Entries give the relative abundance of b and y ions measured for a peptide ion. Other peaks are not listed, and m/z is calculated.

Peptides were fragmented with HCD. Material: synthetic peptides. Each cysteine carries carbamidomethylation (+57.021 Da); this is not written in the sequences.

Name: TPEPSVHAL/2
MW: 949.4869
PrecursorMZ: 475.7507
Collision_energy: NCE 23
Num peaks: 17
132.102 51 y1
199.108 33 b2
203.139 12 y2
328.150 42 b3
340.198 13 y3
374.685 35 b7^2
376.701 3 y7^2
410.203 65 b8^2
425.227 96 y8^2
439.266 3 y4
526.298 10 y5
611.304 7 b6
623.351 100 y6
748.362 13 b7
752.394 27 y7
819.400 30 b8
849.446 6 y8

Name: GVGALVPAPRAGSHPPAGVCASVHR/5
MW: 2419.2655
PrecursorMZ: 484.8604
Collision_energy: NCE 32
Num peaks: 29
157.097 19 b2
175.119 14 y1
214.119 12 b3
249.643 3 y4^2
285.156 4 b4
312.178 7 y2
365.177 3 y6^2
384.198 8 y11^3
398.240 3 b5
411.246 5 y3
443.222 3 y8^2
478.740 1 y9^2
498.278 14 y4
527.267 15 y10^2
569.315 14 y5
575.793 100 y11^2
585.966 3 y17^3
641.995 90 y19^3
675.018 16 y20^3
712.713 4 y21^3
729.346 12 y6
768.426 3 b17^2
828.414 2 y7
878.445 3 y17^2
885.436 4 y8
956.473 4 y9
962.490 6 y19^2
1053.526 13 y10
1150.579 3 y11

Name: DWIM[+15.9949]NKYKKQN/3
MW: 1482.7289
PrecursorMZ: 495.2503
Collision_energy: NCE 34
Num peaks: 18
133.061 23 y1
195.111 1 y3^2
261.119 17 y2
302.114 61 b2
340.690 2 y5^2
389.214 16 y3
404.737 4 y6^2
415.198 3 b3
461.759 17 y7^2
517.309 13 y4
535.277 55 y8^2
591.819 100 y9^2
612.316 1 b9^2
676.345 2 b10^2
680.373 12 y5
684.858 4 y10^2
808.468 4 y6
922.510 9 y7

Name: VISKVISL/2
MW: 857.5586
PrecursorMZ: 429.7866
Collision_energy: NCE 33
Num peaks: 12
132.102 29 y1
213.160 41 b2
219.134 46 y2
300.192 9 b3
332.218 5 y3
428.287 100 b4
431.286 5 y4
527.355 16 b5
640.439 5 b6
646.413 73 y6
727.471 3 b7
759.497 13 y7

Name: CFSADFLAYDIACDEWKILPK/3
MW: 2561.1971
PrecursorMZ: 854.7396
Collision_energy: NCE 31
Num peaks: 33
147.113 8 y1
244.166 100 y2
308.106 49 b2
357.250 29 y3
395.138 34 b3
470.334 7 y4
581.202 10 b5
594.808 3 y9^2
598.429 8 y5
630.326 7 y10^2
686.868 7 y11^2
728.271 7 b6
744.382 7 y12^2
784.508 7 y6
825.913 10 y13^2
841.355 5 b7
861.432 17 y14^2
912.392 8 b8
913.551 5 y7
917.974 10 y15^2
991.508 7 y16^2
1028.578 8 y8
1049.022 7 y17^2
1075.455 2 b9
1084.540 7 y18^2
1128.056 19 y19^2
1188.608 19 y9
1190.482 3 b10
1259.645 29 y10
1372.729 7 y11
1487.756 12 y12
1650.820 5 y13
1721.857 5 y14

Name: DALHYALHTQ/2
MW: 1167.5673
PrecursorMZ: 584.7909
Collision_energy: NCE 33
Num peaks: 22
147.076 64 y1
187.071 53 b2
248.124 53 y2
300.155 10 b3
336.161 2 b6^2
385.183 47 y3
435.217 86 y7^2
437.214 84 b4
461.233 100 b8^2
491.759 15 y8^2
498.267 18 y4
511.756 58 b9^2
527.277 9 y9^2
569.304 23 y5
600.278 35 b5
671.315 68 b6
732.367 37 y6
784.399 81 b7
869.426 25 y7
921.458 11 b8
982.510 2 y8
1022.505 3 b9

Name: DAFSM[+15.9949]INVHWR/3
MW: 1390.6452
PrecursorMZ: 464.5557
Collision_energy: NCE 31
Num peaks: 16
175.119 30 y1
187.071 43 b2
249.632 4 y3^2
334.140 3 b3
356.188 5 y5^2
361.198 46 y2
412.730 23 y6^2
486.248 36 y7^2
498.257 84 y3
529.764 100 y8^2
597.326 24 y4
603.298 36 y9^2
711.369 79 y5
824.453 65 y6
971.488 3 y7
1058.520 4 y8

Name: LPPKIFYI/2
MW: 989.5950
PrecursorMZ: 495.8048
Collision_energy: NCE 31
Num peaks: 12
132.102 27 y1
211.144 30 b2
295.165 29 y2
390.736 6 y6^2
436.292 7 b4
439.263 74 y7^2
442.234 3 y3
683.413 8 y5
696.444 7 b6
780.465 100 y6
859.508 8 b7
877.518 36 y7

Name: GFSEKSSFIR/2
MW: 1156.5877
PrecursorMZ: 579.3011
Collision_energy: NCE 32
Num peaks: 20
175.119 24 y1
205.097 30 b2
288.203 4 y2
292.129 17 b3
369.219 16 y6^2
421.172 3 b4
433.740 5 y7^2
435.271 5 y3
477.256 55 y8^2
522.303 23 y4
549.267 2 b5
550.790 13 y9^2
609.336 100 y5
636.299 3 b6
723.331 1 b7
737.430 54 y6
866.473 24 y7
870.399 2 b8
953.505 43 y8
983.483 2 b9

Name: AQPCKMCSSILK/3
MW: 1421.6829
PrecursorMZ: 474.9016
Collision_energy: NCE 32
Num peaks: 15
147.113 38 y1
187.144 3 y3^2
200.103 55 b2
260.197 26 y2
373.281 4 y3
460.313 4 y4
483.759 6 y8^2
547.345 7 y5
563.774 41 y9^2
585.281 3 b5
612.301 100 y10^2
707.376 18 y6
838.416 31 y7
966.511 32 y8
1126.542 14 y9

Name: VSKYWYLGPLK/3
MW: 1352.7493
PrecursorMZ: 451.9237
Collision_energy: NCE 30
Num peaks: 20
147.113 21 y1
179.128 3 y3^2
187.108 5 b2
207.639 3 y4^2
260.197 6 y2
264.181 3 y5^2
315.203 2 b3
332.676 2 b5^2
357.250 31 y3
414.271 100 y4
478.266 8 b4
527.355 69 y5
584.332 10 y9^2
627.848 33 y10^2
664.345 12 b5
690.419 37 y6
827.409 14 b6
876.498 41 y7
997.514 1 b8
1039.561 63 y8

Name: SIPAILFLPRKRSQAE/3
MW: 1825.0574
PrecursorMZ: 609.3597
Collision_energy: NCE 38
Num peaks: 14
148.060 2 y1
201.123 12 b2
486.273 6 y8^2
542.815 6 y9^2
590.289 2 y5
616.349 30 y10^2
672.891 57 y11^2
718.384 3 y6
729.433 86 y12^2
740.462 2 b13^2
764.952 100 y13^2
804.491 2 b14^2
813.478 94 y14^2
971.538 2 y8

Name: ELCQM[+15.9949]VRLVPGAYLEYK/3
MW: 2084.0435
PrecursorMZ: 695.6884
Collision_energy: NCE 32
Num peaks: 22
147.113 9 y1
243.134 9 b2
310.176 21 y2
439.219 7 y3
467.218 6 b7^2
470.742 40 y8^2
523.760 5 b8^2
552.303 9 y4
654.869 7 y11^2
704.403 5 y12^2
715.366 7 y5
767.381 1 b13^2
777.921 6 y13^2
786.403 5 y6
841.950 13 y14^2
843.425 16 y7
921.966 25 y15^2
933.428 1 b7
940.477 100 y8
1039.546 1 y9
1046.512 5 b8
1145.581 6 b9